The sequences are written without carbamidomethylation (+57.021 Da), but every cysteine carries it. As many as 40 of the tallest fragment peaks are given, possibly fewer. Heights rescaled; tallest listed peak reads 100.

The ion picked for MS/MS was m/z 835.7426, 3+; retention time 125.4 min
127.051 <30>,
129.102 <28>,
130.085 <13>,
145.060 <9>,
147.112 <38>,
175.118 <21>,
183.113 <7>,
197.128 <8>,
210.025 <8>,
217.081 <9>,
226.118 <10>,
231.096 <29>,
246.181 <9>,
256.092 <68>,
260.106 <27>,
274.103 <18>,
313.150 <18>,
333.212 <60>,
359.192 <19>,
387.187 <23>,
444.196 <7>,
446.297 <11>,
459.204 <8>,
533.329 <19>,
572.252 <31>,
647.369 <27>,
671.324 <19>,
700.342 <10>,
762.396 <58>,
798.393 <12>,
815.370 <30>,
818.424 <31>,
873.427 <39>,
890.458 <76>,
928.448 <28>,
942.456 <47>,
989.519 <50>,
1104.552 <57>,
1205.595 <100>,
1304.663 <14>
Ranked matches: {"(+43.01)-TEIDKPSQMQVTDVQDNSISVK": "90%"}
Modifications: carbamylation on the N-terminus
Share of listed intensity explained: 77%
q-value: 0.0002
Protein: Fibronectin (FN1, P02751)
Precursor neutral mass: 2504.206 Da
Peaks accounted for: 129.102 = y(1)-H2O; 130.085 = y(1)-NH3; 145.060 = b(1); 147.112 = y(1); 217.081 = int TD; 246.181 = y(2); 256.092 = b(2)-H2O; 260.106 = int QM; 274.103 = b(2); 313.150 = int PSQ; 333.212 = y(3); 359.192 = a(3); 387.187 = b(3); 446.297 = y(4); 533.329 = y(5); 572.252 = int PSQMQ; 647.369 = y(6); 762.396 = y(7); 873.427 = y(8)-NH3; 890.458 = y(8); 942.456 = b(8); 989.519 = y(9); 1104.552 = y(10); 1205.595 = y(11); 1304.663 = y(12)

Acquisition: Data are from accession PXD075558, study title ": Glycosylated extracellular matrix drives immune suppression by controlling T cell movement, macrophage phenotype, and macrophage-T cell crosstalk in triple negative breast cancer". The sample material stems from Homo sapiens. Proteolysis was carried out with trypsin. The peptides were measured on Q Exactive.